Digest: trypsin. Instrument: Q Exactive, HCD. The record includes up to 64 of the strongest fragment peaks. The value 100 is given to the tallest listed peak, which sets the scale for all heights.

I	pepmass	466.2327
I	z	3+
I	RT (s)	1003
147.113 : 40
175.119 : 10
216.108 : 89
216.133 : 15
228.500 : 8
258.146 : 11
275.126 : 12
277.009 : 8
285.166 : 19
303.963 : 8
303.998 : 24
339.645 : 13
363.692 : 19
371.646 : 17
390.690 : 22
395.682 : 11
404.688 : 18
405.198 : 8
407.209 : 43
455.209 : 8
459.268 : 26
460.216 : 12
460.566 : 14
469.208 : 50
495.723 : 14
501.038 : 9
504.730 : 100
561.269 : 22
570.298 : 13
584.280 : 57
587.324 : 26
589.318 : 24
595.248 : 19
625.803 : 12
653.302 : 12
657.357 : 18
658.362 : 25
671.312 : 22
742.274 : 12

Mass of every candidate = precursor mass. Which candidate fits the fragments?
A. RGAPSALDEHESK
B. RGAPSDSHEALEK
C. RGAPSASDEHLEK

B, i.e. RGAPSDSHEALEK. Match counts for b and y ions: 3 for A, 11 for B and 5 for C.

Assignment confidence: 99%
Ion assignments: 147.11 -> y1, 258.15 -> y2-H2O, 285.17 -> b3, 363.69 -> y6²⁺, 395.68 -> b8-H2O²⁺, 404.69 -> b8²⁺, 407.21 -> y7²⁺, 469.21 -> b9²⁺, 495.72 -> b10-H2O²⁺, 504.73 -> b10²⁺, 561.27 -> b11²⁺, 584.28 -> b6, 589.32 -> y5, 653.30 -> b7-H2O, 671.31 -> b7
Likely also present: HQEAEM(+15.99)AQNAVR, 3+, precursor 467.22. Ions: 175.12 -> y1, 459.27 -> y4, 587.32 -> y5, 595.25 -> b5, 658.36 -> y6